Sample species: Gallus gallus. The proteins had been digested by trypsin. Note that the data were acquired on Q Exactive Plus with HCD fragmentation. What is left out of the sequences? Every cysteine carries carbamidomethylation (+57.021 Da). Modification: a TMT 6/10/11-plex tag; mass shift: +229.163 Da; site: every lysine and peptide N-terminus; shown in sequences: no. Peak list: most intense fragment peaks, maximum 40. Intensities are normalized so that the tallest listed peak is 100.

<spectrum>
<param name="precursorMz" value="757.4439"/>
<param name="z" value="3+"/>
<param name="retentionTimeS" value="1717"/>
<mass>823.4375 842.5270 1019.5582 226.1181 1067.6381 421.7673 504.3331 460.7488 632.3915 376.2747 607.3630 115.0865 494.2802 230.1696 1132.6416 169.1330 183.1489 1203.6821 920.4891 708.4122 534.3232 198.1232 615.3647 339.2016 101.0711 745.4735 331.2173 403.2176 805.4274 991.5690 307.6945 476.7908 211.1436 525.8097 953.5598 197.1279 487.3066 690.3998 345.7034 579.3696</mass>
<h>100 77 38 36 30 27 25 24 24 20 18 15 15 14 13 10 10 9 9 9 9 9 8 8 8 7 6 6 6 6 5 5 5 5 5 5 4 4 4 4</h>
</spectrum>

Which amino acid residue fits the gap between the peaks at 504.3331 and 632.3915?
Observed 128.0584, residue mass 128.0586, matched to glutamine (Q).

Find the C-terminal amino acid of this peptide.
Lysine, i.e. K.

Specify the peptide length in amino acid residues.
Its length is 16 residues.

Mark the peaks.
101.0711: imm(Q), 169.1330: PV-CO internal, 183.1489: PL-CO internal, 197.1279: PV internal, 198.1232: PQ-CO internal, 211.1436: PL internal, 226.1181: PQ internal, 230.1696: intact tag, 331.2173: b1+, 339.2016: QPL internal, 376.2747: y1+, 421.7673: y5++, 487.3066: y2-NH3+, 494.2802: b2+, 504.3331: y2+, 525.8097: y7-NH3++, 534.3232: y7++, 579.3696: a3+, 607.3630: b3+, 615.3647: y3-NH3+, 632.3915: y3+, 690.3998: b4-H2O+, 708.4122: b4+, 745.4735: y4+, 805.4274: b5-H2O+, 823.4375: b5+, 842.5270: y5+, 920.4891: b6+, 953.5598: y6-NH3+, 991.5690: a7+, 1019.5582: b7+, 1067.6381: y7+, 1132.6416: b8+, 1203.6821: b9+

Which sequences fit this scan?
TYITDPVLAPQPLQQK
P(correct): 99%
Alternatives: none found

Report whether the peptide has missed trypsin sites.
Zero missed sites.

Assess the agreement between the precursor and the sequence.
Compared with the calculated m/z (757.4435), the error amounts to +0.5 ppm.

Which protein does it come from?
Lipoma-preferred partner homolog (LPP, Q5F464), residues 349 to 364.

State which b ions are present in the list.
b1, b2, b3, b4, b5, b6, b7, b8 and b9.